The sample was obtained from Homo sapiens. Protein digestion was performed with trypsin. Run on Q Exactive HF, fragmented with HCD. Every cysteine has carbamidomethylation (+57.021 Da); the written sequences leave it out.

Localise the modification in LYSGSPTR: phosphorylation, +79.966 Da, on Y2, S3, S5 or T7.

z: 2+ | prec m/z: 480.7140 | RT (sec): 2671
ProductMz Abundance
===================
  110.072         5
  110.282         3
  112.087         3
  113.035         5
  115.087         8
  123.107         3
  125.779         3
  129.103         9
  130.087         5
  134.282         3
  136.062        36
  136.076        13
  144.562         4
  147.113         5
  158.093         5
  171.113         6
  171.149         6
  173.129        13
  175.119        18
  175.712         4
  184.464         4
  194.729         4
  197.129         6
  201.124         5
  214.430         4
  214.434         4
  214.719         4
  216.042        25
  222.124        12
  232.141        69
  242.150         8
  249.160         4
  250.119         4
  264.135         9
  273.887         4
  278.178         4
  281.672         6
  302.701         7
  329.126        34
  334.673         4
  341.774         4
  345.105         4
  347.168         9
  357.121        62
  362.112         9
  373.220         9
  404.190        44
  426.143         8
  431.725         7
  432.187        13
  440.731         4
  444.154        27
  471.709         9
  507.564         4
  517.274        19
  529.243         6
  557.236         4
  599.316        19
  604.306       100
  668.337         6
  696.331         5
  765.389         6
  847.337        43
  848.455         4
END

Modified at Y2: LY[Phospho]SGSPTR. When tested against b2 at 357.121 and y6 at 604.306, the placement at Y2 holds and the placement at S3 does not. A fit to b2 at 357.121, b3 at 444.154 and y6 at 604.306 is obtained with Y2 and not with S5. With the modification on Y2 there is a fit to b2 at 357.121, b3 at 444.154 and y6 at 604.306; with it on T7 there is not.

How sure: 0.98
Identified fragments:
112.09,immonium R-17
136.08,immonium Y
158.09,y1-17
175.12,y1
216.04,immonium Y(ph)
329.13,a2
357.12,b2
373.22,y3
426.14,b3-18
431.73,p-98^2
444.15,b3
471.71,p-18^2
517.27,y5
604.31,y6
847.34,y7